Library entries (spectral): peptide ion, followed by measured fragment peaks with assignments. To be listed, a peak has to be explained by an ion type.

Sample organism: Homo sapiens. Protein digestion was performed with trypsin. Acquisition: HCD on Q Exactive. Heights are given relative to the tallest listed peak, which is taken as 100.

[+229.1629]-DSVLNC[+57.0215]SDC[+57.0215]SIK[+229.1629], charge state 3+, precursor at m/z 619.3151
133.043|18(Imm-C(cam)) 228.135|5(LN internal) 230.170|51(tag ion) 248.070|3(C[+57.0215]S internal) 275.080|5(NC[+57.0215] internal) 345.086|5(C[+57.0215]SD-H2O internal) 345.198|8(b1) 363.097|7(C[+57.0215]SD internal)
376.276|100(y1) 432.229|31(b2) 489.360|43(y2) 503.304|20(a3) 513.289|5(b3-H2O) 531.297|68(b3) 576.392|43(y3) 616.387|3(a4)
644.382|60(b4) 736.425|18(y4) 758.424|32(b5) 851.448|12(y5) 938.481|8(y6) 1120.522|10(b8)
Estimated confidence: very strong

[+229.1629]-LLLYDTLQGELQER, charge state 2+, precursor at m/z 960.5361
158.092|7(y1-NH3) 175.119|32(y1) 230.170|100(tag ion) 242.150|7(LQ internal) 315.260|45(a1) 343.254|87(b1) 415.193|7(y3-NH3) 428.344|10(a2)
456.339|74(b2) 541.428|8(a3) 545.306|20(y4) 569.422|46(b3) 731.367|9(y6) 732.490|8(b4) 847.513|45(b5) 859.425|7(y7)
948.562|20(b6) 972.513|10(y8) 1043.631|6(b7-H2O) 1061.646|9(b7) 1073.558|64(y9) 1188.585|19(y10) 1351.649|39(y11) 1375.768|8(b10)
1464.735|38(y12) 1577.816|39(y13)
Estimated confidence: very strong

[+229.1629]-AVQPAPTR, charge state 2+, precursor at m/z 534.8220
175.119|47(y1) 199.108|12(PT internal) 230.170|91(tag ion) 259.140|14(y2-NH3) 273.212|23(a1) 301.207|42(b1) 356.193|63(y3-NH3) 372.281|16(a2)
400.275|38(b2) 500.339|13(a3) 524.281|17(y5-NH3) 525.816|10(p-H2O 2+) 528.334|100(b3) 541.309|39(y5) 625.389|9(b4) 668.428|13(a5)
669.368|10(y6) 696.423|38(b5) 768.437|27(y7)
Estimated confidence: very strong

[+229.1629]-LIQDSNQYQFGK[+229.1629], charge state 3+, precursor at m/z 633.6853
120.081|40(Imm-F) 136.076|66(Imm-Y) 230.170|100(tag ion) 315.259|9(a1) 343.254|65(b1) 376.276|46(y1) 428.343|9(a2) 433.297|100(y2)
456.338|74(b2) 580.366|96(y3) 584.397|44(b3) 682.396|9(b4-NH3) 691.397|25(y4-NH3) 699.424|76(b4) 708.425|38(y4) 768.445|8(b5-H2O)
786.456|29(b5) 871.492|15(y5) 900.497|22(b6) 1000.562|14(a7) 1028.559|28(b7)
Estimated confidence: very strong